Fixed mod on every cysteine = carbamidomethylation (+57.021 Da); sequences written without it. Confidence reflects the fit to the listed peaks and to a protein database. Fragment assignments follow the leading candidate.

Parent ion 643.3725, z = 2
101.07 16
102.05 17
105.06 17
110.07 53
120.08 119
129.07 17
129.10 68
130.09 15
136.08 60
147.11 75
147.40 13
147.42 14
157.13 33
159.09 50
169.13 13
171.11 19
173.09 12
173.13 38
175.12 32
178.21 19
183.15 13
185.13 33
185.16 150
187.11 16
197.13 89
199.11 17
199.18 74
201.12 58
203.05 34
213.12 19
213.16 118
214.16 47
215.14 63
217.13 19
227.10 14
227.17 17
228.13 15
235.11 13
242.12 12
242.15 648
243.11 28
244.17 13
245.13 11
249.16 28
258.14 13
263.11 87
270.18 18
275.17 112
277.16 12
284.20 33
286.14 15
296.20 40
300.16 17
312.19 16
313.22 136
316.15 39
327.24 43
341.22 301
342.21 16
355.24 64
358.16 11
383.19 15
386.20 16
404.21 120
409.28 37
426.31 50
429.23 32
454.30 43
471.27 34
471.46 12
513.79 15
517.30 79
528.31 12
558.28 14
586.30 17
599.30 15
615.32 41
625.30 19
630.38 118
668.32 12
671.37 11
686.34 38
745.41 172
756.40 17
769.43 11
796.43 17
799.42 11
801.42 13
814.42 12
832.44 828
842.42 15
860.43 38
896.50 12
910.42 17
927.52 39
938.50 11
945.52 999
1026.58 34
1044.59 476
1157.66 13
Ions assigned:
  101.07 Imm-Q
  102.05 Imm-E
  129.07 internal-GA
  129.10 y1-H2O
  130.09 y1-NH3
  147.11 y1
  185.16 internal-VL-CO
  199.18 internal-LL-CO
  201.12 y2-NH3
  213.16 internal-VL
  214.16 a2
  227.17 internal-LL
  228.13 internal-QV
  242.15 b2
  258.14 y3-NH3
  275.17 y3
  300.16 internal-LEG
  313.22 a3
  316.15 internal-LSD
  341.22 b3
  386.20 y4-H2O
  404.21 y4
  426.31 a4
  429.23 internal-LSDL
  454.30 b4
  513.79 y10-H2O(2+)
  517.30 y5
  630.38 y6
  745.41 y7
  814.42 y8-H2O
  832.44 y8
  927.52 y9-H2O
  945.52 y9
  1026.58 y10-H2O
  1044.59 y10
Match: IQVLSDLLEGAK (confidence 0.99)
PTMs: none
Monoisotopic mass: 1284.7289 Da
Error: +1.2 ppm
Matched intensity: 74%
Bond coverage: 9 of 11
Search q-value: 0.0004
Neutral mass: 1284.730 Da
Termini: one end was not made by the enzyme
Residues whose order the peaks leave open: I1-Q2, G10-A11

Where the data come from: Experimental condition: run type: standard; material: synthetic tryptic peptide pool. Instrument: Orbitrap Fusion ETD; fragmentation: HCD. No biological sample was used; the peptides were synthesised.